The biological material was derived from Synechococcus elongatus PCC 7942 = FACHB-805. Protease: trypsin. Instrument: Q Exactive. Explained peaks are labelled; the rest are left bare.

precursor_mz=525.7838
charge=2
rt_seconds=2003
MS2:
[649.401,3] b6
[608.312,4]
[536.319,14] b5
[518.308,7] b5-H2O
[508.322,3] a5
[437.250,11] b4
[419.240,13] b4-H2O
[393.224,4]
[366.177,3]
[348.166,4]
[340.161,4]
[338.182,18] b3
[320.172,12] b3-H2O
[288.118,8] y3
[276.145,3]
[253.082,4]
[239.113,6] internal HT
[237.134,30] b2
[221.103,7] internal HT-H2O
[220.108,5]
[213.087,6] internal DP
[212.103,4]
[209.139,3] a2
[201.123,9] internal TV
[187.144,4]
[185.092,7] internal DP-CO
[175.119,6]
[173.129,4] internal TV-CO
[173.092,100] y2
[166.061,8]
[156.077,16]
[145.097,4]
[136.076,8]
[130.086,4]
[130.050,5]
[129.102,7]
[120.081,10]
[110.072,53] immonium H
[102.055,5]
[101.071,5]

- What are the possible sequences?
  VHTVVLNDPG (confidence 0.99)

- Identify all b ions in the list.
  b2, b3, b4, b5 and b6.

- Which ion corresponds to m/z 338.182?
  The peak at m/z 338.182 is the ion b3, which here means the first 3 residues (VHT), charge 1+.